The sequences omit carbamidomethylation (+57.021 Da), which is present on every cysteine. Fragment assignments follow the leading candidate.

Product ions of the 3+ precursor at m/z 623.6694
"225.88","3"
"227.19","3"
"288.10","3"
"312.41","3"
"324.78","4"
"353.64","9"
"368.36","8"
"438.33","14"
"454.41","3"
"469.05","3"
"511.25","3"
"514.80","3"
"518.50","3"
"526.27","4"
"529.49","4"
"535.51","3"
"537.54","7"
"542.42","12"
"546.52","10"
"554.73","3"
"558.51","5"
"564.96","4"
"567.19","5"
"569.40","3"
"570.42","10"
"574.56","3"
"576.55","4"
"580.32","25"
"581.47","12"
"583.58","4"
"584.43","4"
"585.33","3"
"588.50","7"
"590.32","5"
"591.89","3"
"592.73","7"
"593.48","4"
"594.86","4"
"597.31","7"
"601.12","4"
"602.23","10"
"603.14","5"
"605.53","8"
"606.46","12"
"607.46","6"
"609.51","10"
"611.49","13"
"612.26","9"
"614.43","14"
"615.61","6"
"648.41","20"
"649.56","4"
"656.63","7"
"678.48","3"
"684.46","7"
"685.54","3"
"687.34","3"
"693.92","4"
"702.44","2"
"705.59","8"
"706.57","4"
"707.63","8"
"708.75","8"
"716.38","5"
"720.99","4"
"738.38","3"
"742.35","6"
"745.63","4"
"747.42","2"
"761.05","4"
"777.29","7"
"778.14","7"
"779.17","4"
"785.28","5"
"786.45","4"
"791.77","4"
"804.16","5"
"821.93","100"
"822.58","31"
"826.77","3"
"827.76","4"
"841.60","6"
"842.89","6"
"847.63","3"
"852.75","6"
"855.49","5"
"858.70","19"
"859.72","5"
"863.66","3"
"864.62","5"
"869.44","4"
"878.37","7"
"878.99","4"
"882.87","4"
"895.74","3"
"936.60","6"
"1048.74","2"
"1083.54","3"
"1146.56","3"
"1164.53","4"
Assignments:
438.33 → y3+ +PCR[+6.0201]
648.41 → y5+ +PL
705.59 → y6+ +G
353.64 → y6++
1048.74 → y9+ +PVF
821.93 → y14++
558.51 → b5+
611.49 → b11++
580.32 → y15-H2O+++
649.56 → y5+ isotope
706.57 → y6+ isotope
Rank 1: ILSDEEK[+6.0201]PVFGPLPCR[+6.0201]
Probability correct: 99%
Lower-ranked matches: none close
Modified residues: a heavy SILAC label on K7 and a heavy SILAC label on R16 | Matched intensity: 29% | Source protein: E3 ubiquitin-protein ligase UBR2 (Ubr2, Q6WKZ8) | Taxon: Mus musculus | Measured neutral mass: 1867.986 Da | Order taken from the database: S3-E5, E6-K7, P8-F10, P12-L13, P14-R16

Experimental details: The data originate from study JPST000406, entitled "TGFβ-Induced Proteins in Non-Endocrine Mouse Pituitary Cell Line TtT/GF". The sample under study is from Mus musculus. Sample details: strain: TtT/GF; material: cultured cells; silac mix: vehicle (light) and TGFβ (heavy); fraction: fraction 5. Proteolysis was carried out with trypsin. MS/MS acquired on LTQ Orbitrap. Fragments were measured at unit resolution, so match them within 0.5 m/z.